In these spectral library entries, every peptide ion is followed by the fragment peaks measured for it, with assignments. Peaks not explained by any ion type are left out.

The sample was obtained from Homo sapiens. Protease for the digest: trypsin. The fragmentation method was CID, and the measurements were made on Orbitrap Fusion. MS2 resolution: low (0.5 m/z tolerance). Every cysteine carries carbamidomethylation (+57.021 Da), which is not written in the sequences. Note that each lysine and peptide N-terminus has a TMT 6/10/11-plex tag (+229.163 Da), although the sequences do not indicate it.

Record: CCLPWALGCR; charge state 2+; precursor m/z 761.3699
(375.18,0.16) (y3-NH3); (390.19,0.21) (b1); (392.15,0.12) (y3)
(488.32,0.14) (y4-NH3); (505.31,0.15) (y4); (522.31,0.13) (a2)
(550.32,0.43) (b2); (576.38,0.19) (y5); (635.45,0.33) (a3)
(663.35,0.80) (b3); (752.57,0.68) (prec-H2O++); (859.46,1.00) (y7)
(860.33,0.27) (y7 iso1); (918.45,0.12) (a5); (946.53,0.29) (b5)
(972.55,0.23) (y8); (973.56,0.12) (y8 iso1); (1017.52,0.44) (b6)
(1130.65,0.36) (b7); (1131.60,0.12) (b7 iso1); (1132.59,0.34) (y9)
(1133.49,0.09) (y9 iso1); (1187.65,0.10) (b8); (1347.63,0.10) (b9)
How sure: very high